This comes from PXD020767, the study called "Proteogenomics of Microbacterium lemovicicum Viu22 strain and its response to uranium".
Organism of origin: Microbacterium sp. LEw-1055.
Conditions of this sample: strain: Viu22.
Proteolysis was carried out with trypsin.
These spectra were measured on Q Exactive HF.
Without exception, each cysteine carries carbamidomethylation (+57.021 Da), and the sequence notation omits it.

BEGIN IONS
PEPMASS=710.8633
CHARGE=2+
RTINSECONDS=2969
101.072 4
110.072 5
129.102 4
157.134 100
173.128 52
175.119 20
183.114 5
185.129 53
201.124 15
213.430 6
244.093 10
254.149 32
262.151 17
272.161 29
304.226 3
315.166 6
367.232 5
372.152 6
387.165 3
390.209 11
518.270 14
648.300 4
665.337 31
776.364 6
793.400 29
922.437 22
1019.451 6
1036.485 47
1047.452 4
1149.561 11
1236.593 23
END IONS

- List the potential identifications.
  AISINEQFQQSR - secure

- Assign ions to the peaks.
  imm(Q) (101.072), a2 (157.134), int(IS-CO) (173.128), y1 (175.119), int(IS-H2O) (183.114), b2 (185.129), int(IS) (201.124), int(NE) (244.093), b3-H2O (254.149), y2 (262.151), b3 (272.161), int(SIN) (315.166), b4-H2O (367.232), int(NEQ) (372.152), y3 (390.209), y4 (518.270), y5 (665.337), y6-NH3 (776.364), y6 (793.400), y7 (922.437), y8-NH3 (1019.451), y8 (1036.485), y9 (1149.561), y10 (1236.593)

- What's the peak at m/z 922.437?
  The signal at m/z 922.437 corresponds to y7, namely the last 7 residues (EQFQQSR), charge 1+.

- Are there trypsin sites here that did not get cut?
  Missed cleavages: none.